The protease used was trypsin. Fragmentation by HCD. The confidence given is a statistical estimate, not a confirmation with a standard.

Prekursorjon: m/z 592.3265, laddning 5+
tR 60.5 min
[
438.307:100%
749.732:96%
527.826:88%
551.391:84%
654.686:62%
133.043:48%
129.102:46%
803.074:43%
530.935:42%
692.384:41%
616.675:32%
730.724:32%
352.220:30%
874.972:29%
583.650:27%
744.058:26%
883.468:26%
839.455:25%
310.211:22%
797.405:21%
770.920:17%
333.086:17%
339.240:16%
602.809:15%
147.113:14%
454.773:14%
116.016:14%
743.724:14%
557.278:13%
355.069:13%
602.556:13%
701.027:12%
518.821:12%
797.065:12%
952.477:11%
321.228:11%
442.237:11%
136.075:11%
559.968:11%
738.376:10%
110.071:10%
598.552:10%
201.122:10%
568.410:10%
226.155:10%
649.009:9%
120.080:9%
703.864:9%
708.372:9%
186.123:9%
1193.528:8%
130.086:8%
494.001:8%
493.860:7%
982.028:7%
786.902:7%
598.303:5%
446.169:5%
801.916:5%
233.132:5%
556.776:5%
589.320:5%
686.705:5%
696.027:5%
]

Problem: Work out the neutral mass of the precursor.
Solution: Result 2956.596 Da; calc: (m/z − 1.00728) × 5.

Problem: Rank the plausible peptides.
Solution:
#1 KPLVLC[Carbamidomethyl]GDLNVAHEEIDLRNPKGNKK (confidence 0.99)

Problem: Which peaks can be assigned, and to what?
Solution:
110.07	immonium H
129.10	y1-H2O
130.09	y1-NH3
133.04	immonium C(cam)
147.11	y1
186.12	KG internal
226.16	b2
310.21	PLV internal
321.23	b3-H2O
333.09	C[Carbamidomethyl]GD internal
339.24	b3
352.22	y9(3+)
438.31	b4
442.24	b8(2+)
446.17	LC[Carbamidomethyl]GD internal
527.83	y9(2+)
551.39	b5
559.97	y14(3+)
583.65	y15(3+)
616.68	y16(3+)
654.69	y17(3+)
692.38	y18(3+)
730.72	y19(3+)
749.73	y20(3+)
770.92	y13(2+)
803.07	y21(3+)
839.46	y14(2+)
874.97	y15(2+)
883.47	b8
952.48	b17(2+)

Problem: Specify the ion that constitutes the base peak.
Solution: It is b4 at m/z 438.307: the first 4 residues (KPLV), charge 1+.

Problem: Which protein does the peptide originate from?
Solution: DNA repair nuclease/redox regulator APEX1 (APEX1, P27695), residues 203 to 228.